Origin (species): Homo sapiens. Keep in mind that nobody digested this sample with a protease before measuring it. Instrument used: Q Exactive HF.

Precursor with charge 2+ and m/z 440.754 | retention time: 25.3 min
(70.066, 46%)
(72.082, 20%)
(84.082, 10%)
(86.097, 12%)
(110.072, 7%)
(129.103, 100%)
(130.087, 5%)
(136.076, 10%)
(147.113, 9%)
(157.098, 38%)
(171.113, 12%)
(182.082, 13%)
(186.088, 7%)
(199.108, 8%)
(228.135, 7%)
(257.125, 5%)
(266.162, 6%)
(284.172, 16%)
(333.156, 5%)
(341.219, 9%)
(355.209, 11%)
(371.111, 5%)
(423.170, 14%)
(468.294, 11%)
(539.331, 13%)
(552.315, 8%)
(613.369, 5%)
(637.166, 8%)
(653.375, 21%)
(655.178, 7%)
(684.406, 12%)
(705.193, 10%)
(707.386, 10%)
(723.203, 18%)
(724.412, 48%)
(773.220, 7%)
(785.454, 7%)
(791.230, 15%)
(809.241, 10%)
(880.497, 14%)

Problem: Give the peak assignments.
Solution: imm. V (72.082); imm. K-17 (84.082); imm. L/I (86.097); imm. H (110.072); a2 (129.103); y1-17 (130.087); y1 (147.113); b2 (157.098); internal-VA (171.113); internal-AN (186.088); b3 (228.135); internal-ANA (257.125); y2-18 (266.162); y2 (284.172); y3 (355.209); y4 (468.294); y5 (539.331); y6 (653.375); y7-17 (707.386); y7 (724.412); precursor (880.497)

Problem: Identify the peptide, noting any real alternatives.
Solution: GVANALAHK - 99%

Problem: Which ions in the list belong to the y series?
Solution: y1, y2, y3, y4, y5, y6 and y7.

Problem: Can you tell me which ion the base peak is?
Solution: Ion: a2. m/z: 129.103. Corresponds to the first 2 residues (GV), charge 1+, minus CO.

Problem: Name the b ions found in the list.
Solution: b2 and b3.

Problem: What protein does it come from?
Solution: Hemoglobin subunit delta (HBD, P02042), residues 137 to 145; it is shared, with other genes numbering 1.